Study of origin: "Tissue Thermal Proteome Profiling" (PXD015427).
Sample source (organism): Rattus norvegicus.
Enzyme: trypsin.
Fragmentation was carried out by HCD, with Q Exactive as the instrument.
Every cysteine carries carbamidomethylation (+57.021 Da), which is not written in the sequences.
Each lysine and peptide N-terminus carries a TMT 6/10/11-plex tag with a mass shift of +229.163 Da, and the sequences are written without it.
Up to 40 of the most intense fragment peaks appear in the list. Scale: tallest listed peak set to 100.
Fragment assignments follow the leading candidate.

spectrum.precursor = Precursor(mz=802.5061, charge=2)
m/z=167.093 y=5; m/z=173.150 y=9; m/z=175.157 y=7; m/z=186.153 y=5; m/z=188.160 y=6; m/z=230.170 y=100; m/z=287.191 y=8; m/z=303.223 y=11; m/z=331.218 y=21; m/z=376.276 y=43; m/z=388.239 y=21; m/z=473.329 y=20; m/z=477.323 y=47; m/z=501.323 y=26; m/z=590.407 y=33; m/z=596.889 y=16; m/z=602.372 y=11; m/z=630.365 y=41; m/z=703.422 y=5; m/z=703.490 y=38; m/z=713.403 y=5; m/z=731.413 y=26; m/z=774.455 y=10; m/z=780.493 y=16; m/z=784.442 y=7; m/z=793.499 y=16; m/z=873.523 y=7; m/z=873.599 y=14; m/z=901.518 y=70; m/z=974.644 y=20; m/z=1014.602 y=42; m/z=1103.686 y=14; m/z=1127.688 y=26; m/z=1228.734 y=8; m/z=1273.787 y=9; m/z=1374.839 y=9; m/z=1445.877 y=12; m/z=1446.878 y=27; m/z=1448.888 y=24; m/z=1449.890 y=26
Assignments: tag ion at 230.170; a1 at 303.223; b1 at 331.218; y1 at 376.276; b2 at 388.239; a3 at 473.329; y2 at 477.323; b3 at 501.323; y3 at 590.407; a4 at 602.372; b4 at 630.365; a5 at 703.422; y4 at 703.490; b5-H2O at 713.403; b5 at 731.413; b6-H2O at 784.442; precursor-H2O++ at 793.499; a7 at 873.523; y6 at 873.599; b7 at 901.518; y7 at 974.644; b8 at 1014.602; y8 at 1103.686; b9 at 1127.688; b10 at 1228.734; y10 at 1273.787
Potential peptides:
#1 TGLETAVLLTK (0.99)
Modified residues: only the fixed ones; Chemical formula: C67[13C]8H132N14[15N]2O21; Source protein: Glycerophosphodiester phosphodiesterase domain containing 2 (Predicted), isoform CRA_a (Gdpd2, A6IQ87); Residues: 521-531; Organism: Rattus norvegicus; Measured neutral mass: 1602.998 Da